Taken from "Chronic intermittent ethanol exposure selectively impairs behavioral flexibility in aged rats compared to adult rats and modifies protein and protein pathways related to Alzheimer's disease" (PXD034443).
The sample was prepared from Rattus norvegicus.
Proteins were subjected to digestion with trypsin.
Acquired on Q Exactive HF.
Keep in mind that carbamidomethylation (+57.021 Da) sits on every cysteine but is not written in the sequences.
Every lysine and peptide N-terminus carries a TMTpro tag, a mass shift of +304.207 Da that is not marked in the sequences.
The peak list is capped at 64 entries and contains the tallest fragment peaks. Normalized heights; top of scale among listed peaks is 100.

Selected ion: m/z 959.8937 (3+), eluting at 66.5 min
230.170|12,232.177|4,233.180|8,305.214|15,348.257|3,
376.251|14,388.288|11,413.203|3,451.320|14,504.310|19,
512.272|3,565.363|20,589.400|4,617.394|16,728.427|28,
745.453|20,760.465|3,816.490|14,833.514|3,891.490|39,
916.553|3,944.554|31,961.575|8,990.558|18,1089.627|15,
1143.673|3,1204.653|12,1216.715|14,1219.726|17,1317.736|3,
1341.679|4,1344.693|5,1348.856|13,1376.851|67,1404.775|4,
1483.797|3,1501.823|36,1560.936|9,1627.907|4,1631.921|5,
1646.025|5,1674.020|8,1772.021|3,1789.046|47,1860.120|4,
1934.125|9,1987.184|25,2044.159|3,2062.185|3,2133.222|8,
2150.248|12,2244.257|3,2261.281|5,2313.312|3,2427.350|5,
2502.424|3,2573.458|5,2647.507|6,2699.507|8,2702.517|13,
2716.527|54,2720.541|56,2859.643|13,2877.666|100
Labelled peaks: y1 = 451.320, y2 = 565.363, y3 = 728.427, y4 = 891.490, y5 = 990.558, y6 = 1089.627, y7 = 1204.653, y8 = 1317.736, y9 = 1404.775, y10 = 1501.823, y11 = 1934.125, y12 = 2062.185, y13 = 2133.222, y14 = 2261.281, y16 = 2502.424, b1 = 376.251, b2 = 504.310, b3 = 617.394, b4 = 745.453, b5 = 816.490, b6 = 944.554, b7 = 1376.851, b9 = 1560.936, b10 = 1674.020, b11 = 1789.046, b13 = 1987.184, b14 = 2150.248, b15 = 2313.312, b16 = 2427.350, y12-18 = 2044.159, y14-17 = 2244.257, b11-17 = 1772.021, a1 = 348.257, a3 = 589.400, a6 = 916.553, a7 = 1348.856, a10 = 1646.025, precursor = 2877.666, internal PSID = 413.203, internal PSIDV = 512.272, internal QAQK = 760.465, intact tag = 305.214
Best match: AQIQAQKPSIDVVYYNK
Chance of being right: 0.99
Next best: none found
Elemental formula: C113[13C]21H216N26[15N]6O36; Calculated monoisotopic mass: 2876.6582 Da; Backbone bonds with an ion: 16 of 16; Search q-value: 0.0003; Protein's organism: Rattus norvegicus; Measured neutral mass: 2876.659 Da; Residues the ladder does not order: none